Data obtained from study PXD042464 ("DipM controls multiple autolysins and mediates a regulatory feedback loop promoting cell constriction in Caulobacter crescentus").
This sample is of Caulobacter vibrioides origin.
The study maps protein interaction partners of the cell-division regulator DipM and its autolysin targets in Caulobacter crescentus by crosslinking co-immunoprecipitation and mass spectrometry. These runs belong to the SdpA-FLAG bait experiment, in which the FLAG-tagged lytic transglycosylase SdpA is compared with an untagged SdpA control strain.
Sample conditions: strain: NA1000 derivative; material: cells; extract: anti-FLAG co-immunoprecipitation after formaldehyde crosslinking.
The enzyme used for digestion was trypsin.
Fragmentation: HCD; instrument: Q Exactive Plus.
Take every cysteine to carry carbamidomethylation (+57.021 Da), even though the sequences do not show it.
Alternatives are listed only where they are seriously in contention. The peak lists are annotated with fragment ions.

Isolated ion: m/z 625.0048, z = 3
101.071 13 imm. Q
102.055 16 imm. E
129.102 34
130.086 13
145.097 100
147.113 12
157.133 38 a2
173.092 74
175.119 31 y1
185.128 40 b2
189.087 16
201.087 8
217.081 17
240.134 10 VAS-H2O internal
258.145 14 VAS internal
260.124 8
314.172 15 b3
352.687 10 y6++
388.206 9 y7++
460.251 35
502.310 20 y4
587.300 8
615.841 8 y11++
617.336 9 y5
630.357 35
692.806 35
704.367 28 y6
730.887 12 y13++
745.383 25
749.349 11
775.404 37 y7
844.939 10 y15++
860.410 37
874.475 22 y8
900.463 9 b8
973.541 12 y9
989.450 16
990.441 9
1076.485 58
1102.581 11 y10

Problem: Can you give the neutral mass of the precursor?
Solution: 1871.993 Da, from (m/z − 1.00728) × 3.

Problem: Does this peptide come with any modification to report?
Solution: No modifications to list.

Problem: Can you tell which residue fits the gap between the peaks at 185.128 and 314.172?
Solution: They sit 129.044 apart, and that matches glutamate (E) (residue mass 129.043).

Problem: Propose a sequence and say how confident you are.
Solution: LAEVTEKEVVASDAQKR
Est. probability: 0.99